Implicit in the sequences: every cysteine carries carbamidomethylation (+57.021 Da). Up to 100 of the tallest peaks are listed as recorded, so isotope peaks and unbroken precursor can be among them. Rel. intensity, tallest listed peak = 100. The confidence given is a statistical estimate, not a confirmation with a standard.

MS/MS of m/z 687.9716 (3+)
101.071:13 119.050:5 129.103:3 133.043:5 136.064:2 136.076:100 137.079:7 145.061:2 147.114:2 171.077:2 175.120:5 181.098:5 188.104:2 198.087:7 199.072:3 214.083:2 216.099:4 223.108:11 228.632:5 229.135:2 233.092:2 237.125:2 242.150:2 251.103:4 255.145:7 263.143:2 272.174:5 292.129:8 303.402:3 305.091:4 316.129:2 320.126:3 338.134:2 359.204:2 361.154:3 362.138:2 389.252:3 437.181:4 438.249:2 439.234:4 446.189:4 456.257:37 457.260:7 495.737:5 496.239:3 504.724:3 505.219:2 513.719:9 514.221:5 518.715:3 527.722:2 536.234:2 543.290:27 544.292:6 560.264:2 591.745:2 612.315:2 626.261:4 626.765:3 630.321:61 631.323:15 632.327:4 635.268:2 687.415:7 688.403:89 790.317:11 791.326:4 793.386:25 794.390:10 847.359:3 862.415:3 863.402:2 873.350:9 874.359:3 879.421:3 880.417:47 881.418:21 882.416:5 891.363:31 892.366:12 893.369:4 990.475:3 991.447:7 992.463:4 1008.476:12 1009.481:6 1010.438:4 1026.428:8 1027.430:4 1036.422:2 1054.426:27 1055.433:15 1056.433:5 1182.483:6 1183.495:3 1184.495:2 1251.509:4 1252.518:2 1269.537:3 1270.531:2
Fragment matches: imm. Q 101.071; imm. C(cam) 133.043; imm. Y 136.076; imm. Y 13C 137.079; b2 145.061; y1 175.120; int QS-28 188.104; int QS-18 198.087; int QS 216.099; int SY-28 223.108; y4(2+) 228.632; y4(2+) 13C 229.135; int SY-18 233.092; int SY 251.103; y2-17 255.145; y5-18(2+) 263.143; y2 272.174; int YQ 292.129; b3 305.091; int SYS-18 320.126; int SYS 338.134; y3 359.204; b8-18(2+) 437.181; y4-18 438.249; y4-17 439.234; b8(2+) 446.189; y4 456.257; y4 13C 457.260; y9-18(2+) 495.737; y9-18(2+) 13C 496.239; b9-18(2+) 518.715; b9(2+) 527.722; y5 543.290; y5 13C 544.292; b5 560.264; b10(2+) 591.745; y6-18 612.315; b11-18(2+) 626.261; b11-18(2+) 13C 626.765; y6 630.321; y6 13C 631.323; y6 13C2 632.327; b11(2+) 635.268; b7 790.317; b7 13C 791.326; y7 793.386; y7 13C 794.390; y8-18 862.415; y8-17 863.402; b8-18 873.350; b8-18 13C 874.359; y15(2+) 879.421; y8 880.417; y8 13C 881.418; y8 13C2 882.416; b8 891.363; b8 13C 892.366; b8 13C2 893.369; y9-18 990.475; y9-17 991.447; y9 1008.476; y9 13C 1009.481; a9 1026.428; a9 13C 1027.430; b9-18 1036.422; b9 1054.426; b9 13C 1055.433; b9 13C2 1056.433; b10 1182.483; b10 13C 1183.495; b10 13C2 1184.495; b11-18 1251.509; b11-18 13C 1252.518; b11 1269.537; b11 13C 1270.531
Peptide: SGCVRDDTYQSYSSPSPR (0.99)
Modifications: only the fixed ones | Elemental formula: C84H128N26O33S | Precursor error: +3.5 ppm | Bonds covered: 14 of 17 | Protein match: Scavenger receptor cysteine-rich domain-containing protein DMBT1 (Dmbt1, Q60997) | Precursor neutral mass: 2060.893 Da | Order not shown by the fragments: S1-G2, V4-R5

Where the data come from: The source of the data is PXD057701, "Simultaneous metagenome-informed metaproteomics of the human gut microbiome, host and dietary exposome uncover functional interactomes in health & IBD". Organisms in this study: Homo sapiens and Mus musculus. The proteins had been digested by trypsin. MS/MS fragmentation: HCD.